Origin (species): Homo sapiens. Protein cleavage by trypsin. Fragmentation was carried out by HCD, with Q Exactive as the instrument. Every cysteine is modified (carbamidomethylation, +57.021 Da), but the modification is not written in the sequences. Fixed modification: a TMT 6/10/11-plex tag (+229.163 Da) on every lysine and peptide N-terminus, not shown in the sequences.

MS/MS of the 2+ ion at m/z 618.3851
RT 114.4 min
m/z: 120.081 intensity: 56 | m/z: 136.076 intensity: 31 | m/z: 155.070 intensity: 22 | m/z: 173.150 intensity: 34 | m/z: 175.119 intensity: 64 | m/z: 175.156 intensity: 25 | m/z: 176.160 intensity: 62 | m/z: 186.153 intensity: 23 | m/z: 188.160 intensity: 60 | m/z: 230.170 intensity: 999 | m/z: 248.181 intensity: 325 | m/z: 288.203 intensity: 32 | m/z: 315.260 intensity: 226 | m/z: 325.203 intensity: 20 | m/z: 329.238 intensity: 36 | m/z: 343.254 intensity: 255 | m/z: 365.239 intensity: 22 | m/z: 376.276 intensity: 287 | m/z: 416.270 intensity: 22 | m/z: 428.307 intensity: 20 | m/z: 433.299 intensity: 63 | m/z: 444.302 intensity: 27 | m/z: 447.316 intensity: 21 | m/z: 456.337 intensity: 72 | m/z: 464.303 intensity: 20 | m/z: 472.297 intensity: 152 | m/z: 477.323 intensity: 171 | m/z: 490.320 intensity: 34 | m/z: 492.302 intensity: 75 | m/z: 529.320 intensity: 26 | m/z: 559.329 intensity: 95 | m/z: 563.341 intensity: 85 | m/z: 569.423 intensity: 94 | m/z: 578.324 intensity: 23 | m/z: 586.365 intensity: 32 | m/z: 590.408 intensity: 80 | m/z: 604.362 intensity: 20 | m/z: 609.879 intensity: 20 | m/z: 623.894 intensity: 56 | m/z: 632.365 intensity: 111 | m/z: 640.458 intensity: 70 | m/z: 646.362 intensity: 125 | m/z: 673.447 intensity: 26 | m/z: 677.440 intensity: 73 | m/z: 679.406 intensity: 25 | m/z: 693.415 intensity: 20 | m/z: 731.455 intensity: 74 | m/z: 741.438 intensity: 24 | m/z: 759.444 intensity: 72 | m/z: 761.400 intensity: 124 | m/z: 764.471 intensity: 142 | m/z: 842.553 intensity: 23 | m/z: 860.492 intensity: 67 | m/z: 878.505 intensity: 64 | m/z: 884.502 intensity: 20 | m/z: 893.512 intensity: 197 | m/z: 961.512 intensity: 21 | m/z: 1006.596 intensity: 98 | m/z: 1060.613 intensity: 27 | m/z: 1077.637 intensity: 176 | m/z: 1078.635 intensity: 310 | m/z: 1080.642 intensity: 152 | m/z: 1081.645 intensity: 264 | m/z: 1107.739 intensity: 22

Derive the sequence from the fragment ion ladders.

The precursor ion (m/z 618.3851, charge 2+) has a neutral mass of 1234.756 Da.

Beginning at water plus a proton (19.018), read the y ions from the C-terminus:
y1 376.276: +357.258 = K(+229.16)
y2 477.323: +101.047 = T
y3 590.408: +113.085 = L/I
y4 677.440: +87.032 = S
y5 764.471: +87.031 = S
y6 893.512: +129.041 = E
The last y ion falls 342.25 short of MH+, which corresponds to L/I with the terminal +229.16

From the N-terminus, the b series, with one proton (1.007) as its origin:
b1 343.254: +342.247 = L/I with the terminal +229.16
b2 472.297: +129.043 = E
b3 559.329: +87.032 = S
b4 646.362: +87.033 = S
b5 759.444: +113.082 = L/I
b6 860.492: +101.048 = T
From the final b ion to the full peptide (MH+, water subtracted): 357.26 = K(+229.16)

Peptide matched to the spectrum: IESSLTK, computed mass 1234.754 Da. The masses do not tell L from I, so that choice is not read from the ladders.

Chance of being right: 0.99
Peak assignments: 376.276 -> y1, 477.323 -> y2, 590.408 -> y3, 677.440 -> y4, 764.471 -> y5, 893.512 -> y6, 343.254 -> b1, 472.297 -> b2, 559.329 -> b3, 646.362 -> b4, 759.444 -> b5, 860.492 -> b6, 741.438 -> b5-H2O, 315.260 -> a1, 444.302 -> a2, 230.170 -> whole tag